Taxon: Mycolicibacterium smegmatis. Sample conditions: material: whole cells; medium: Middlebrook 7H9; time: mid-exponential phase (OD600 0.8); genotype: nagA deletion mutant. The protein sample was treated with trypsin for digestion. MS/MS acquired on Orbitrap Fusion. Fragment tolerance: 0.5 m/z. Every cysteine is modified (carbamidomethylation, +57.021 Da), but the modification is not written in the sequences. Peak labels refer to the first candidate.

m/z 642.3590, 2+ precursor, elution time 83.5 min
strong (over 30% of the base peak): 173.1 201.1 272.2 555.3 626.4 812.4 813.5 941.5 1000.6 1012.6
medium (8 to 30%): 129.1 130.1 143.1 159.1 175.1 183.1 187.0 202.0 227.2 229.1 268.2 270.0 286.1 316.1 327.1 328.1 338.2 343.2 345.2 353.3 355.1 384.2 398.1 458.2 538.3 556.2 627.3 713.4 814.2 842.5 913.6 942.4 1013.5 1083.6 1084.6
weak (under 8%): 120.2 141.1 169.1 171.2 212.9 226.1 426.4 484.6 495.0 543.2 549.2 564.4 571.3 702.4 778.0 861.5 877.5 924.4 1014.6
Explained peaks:
159.1,imm(W)
173.1,a2
175.1,y1
183.1,b2-H2O
201.1,b2
272.2,b3
328.1,y3-NH3
343.2,b4
345.2,y3
458.2,y4
538.3,y5-NH3
555.3,y5
556.2,y5 iso1
626.4,y6
627.3,y6 iso1
812.4,y7
813.5,y7 iso1
924.4,y8-NH3
941.5,y8
1012.6,y9
1013.5,y9 iso1
1083.6,y10
1084.6,y10 iso1
Possible sequences:
#1 SLAAEWAPLGIR 99%
Formula: C59H94N16O16
Backbone bonds with an ion: 9 of 11
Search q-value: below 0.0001
From protein: Sorbitol utilization protein SOU2 (MSMEG_3604, A0QYB9)
Protein positions: 175-186
Organism: Mycolicibacterium smegmatis
Neutral mass: 1282.703 Da
Order taken from the database: S1-L2, G10-I11